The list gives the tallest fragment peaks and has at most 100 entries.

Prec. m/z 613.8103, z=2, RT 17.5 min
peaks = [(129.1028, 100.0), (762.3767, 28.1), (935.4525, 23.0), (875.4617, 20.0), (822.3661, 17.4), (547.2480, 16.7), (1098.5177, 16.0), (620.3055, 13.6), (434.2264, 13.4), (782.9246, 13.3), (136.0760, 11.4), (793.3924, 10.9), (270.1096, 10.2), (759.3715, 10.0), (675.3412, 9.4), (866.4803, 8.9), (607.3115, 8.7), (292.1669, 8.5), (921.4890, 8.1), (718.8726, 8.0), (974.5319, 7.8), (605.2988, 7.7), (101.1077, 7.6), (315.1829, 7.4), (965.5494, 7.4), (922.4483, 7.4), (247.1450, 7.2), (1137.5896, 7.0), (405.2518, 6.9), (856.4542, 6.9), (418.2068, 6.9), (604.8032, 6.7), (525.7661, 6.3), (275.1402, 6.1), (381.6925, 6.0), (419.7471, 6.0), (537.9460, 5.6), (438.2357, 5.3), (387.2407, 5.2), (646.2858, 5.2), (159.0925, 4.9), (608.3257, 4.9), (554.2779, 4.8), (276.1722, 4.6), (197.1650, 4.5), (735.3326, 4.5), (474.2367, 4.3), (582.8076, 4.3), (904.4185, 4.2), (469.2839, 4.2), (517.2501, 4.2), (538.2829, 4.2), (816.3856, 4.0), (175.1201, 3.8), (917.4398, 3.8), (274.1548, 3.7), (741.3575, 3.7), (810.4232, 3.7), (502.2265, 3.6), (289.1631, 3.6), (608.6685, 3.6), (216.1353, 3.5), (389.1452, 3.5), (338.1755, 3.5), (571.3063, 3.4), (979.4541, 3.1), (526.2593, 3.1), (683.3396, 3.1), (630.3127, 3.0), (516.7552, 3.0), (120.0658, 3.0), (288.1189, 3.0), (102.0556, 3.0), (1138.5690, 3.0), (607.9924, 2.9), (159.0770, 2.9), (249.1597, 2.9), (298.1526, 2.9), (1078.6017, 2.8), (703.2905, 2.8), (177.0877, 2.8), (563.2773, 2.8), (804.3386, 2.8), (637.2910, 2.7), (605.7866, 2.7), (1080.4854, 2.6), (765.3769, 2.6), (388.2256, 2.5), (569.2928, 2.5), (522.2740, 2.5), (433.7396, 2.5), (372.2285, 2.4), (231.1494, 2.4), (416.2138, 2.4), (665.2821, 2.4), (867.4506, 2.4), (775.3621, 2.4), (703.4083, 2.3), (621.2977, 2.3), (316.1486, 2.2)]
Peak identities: a(1) at 101.1077, y(1)-18 at 102.0556, y(1) at 120.0658, immonium Y at 136.0760, y(2)-18 at 159.0770, immonium W at 159.0925, y(2) at 177.0877, b(2)-18 at 274.1548, b(2)-17 at 275.1402, y(3)-18 at 288.1189, b(2) at 292.1669, b(3)-18 at 387.2407, b(3)-17 at 388.2256, int. SDW at 389.1452, b(3) at 405.2518, y(4)-18 at 416.2138, y(4) at 434.2264, b(8)-17^2+ at 517.2501, b(8)^2+ at 525.7661, b(9)^2+ at 554.2779, precursor-18^2+ at 604.8032, precursor-17^2+ at 605.2988, b(5) at 607.3115, y(5) at 620.3055, y(6) at 735.3326, b(6) at 793.3924, y(7) at 822.3661, y(8)-18 at 917.4398, b(7) at 921.4890, y(8) at 935.4525, y(9) at 1098.5177
Proposed sequence: KYLSDWKEGT (99%)
Theoretical neutral mass: 1225.5979 Da
Bond coverage: 9 of 9
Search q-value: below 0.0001
Source protein: S-inosyl-L-homocysteine hydrolase (ahcY, Q6LYR8)
Residues: 406-415
Organism: Methanococcus maripaludis
Order taken from the database: none
Probably co-isolated: KFKAEVYVLSKEEGGR (3+, m/z 614.01): y(1) at 175.1201, b(2) at 276.1722, y(3) at 289.1631, y(4) at 418.2068, y(5) at 547.2480, y(6) at 675.3412, y(7) at 762.3767, b(7) at 866.4803, y(8) at 875.4617, b(8) at 965.5494, y(9) at 974.5319, y(10) at 1137.5896

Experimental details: Organisms in this study: Nitratidesulfovibrio vulgaris str. Hildenborough and Methanococcus maripaludis S2. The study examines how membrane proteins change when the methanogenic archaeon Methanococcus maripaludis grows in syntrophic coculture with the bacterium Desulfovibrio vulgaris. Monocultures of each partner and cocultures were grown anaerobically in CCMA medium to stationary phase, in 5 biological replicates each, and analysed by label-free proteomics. Sample conditions: material: whole cells; medium: CCMA medium, anaerobic, 37 °C; time: stationary phase. The peptides result from digestion with trypsin. The instrument in this experiment was Orbitrap Exploris 480; ions were fragmented by HCD.